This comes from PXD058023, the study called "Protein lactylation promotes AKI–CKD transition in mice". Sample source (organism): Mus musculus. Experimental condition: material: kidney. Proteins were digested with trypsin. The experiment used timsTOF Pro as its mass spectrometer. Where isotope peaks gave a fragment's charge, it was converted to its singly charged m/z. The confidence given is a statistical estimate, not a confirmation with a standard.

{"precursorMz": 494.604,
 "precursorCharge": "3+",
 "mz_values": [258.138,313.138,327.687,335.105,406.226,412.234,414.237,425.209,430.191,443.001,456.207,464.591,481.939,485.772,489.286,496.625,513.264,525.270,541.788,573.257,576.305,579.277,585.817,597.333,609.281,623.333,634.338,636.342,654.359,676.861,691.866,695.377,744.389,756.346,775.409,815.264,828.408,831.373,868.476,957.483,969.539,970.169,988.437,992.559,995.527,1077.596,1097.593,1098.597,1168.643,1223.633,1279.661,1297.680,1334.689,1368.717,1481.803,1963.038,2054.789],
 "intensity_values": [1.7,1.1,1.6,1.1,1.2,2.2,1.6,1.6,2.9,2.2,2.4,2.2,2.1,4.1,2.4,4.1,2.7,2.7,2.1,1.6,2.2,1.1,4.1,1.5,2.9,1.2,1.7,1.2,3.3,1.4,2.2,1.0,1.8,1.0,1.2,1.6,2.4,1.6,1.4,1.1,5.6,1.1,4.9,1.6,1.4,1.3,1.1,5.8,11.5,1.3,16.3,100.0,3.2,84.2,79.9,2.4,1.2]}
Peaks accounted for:
1297.680 y(10)
1368.717 y(11)
1481.803 parent
1279.661 y(10)-18
1168.643 y(9)
969.539 y(7)
654.359 y(5)
513.264 b(5)
576.305 y(9)-17^2+
412.234 y(3)
327.687 y(5)^2+
868.476 y(6)
636.342 y(5)-18
1097.593 y(8)
957.483 b(8)
Plausible peptides: {"LAEAQTK[hydroxyisobutyryl]ELHQK": "strong"}
Mods: hydroxyisobutyrylation on K7 | Molecular formula: C64H108N18O22 | Calculated monoisotopic mass: 1480.7886 Da | Share of listed intensity explained: 78% | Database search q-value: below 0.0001 | Protein: Diablo IAP-binding mitochondrial protein (Diablo, Q9JIQ3) | Protein positions: 206-217 | Species: Mus musculus | Stretches of unproven order: H10-K12